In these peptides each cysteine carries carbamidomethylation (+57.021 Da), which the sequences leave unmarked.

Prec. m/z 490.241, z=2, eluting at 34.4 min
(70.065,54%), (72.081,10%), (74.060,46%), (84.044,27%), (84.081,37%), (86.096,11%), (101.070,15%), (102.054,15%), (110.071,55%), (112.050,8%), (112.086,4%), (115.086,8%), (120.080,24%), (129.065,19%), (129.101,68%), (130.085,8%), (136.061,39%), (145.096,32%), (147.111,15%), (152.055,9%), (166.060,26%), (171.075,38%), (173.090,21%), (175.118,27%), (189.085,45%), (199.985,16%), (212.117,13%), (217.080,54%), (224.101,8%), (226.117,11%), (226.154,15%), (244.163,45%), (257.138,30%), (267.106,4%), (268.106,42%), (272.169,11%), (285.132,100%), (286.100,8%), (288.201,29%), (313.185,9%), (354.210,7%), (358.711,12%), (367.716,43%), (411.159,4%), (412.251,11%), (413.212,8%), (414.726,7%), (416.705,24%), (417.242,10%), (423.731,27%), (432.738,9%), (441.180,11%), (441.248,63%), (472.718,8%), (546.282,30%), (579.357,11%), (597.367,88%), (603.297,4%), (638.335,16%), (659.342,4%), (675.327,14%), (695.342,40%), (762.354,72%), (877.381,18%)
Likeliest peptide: FHGKVS[Phospho]PK
Estimated probability: 99%
Not ruled out: none close
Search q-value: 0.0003
Source protein: Shiftless antiviral inhibitor of ribosomal frameshifting protein homolog (Shfl, Q5RJN4)
Position in protein: 19-26
Organism: Rattus norvegicus
Measured neutral mass: 978.467 Da
Order taken from the database: G3-V5
Labelled peaks: immonium P (70.065), immonium V (72.081), immonium K-NH3 (84.081), immonium H (110.071), immonium F (120.080), y1-H2O+ (129.101), y1-NH3+ (130.085), y1+ (147.111), y2-H2O+ (226.154), y2+ (244.163), a2+ (257.138), b2+ (285.132), y3-H3PO4+ (313.185), y7-H3PO4++ (367.716), y3+ (411.159), y4-H3PO4+ (412.251), y7++ (416.705), prec-H3PO4++ (441.248), y6-H3PO4+ (597.367), b6-H3PO4+ (638.335), y6+ (695.342)

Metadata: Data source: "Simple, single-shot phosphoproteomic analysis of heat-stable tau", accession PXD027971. The study's record names Macaca mulatta and Rattus norvegicus. Proteolytic enzyme: trypsin. The mass spectrometer was Q Exactive.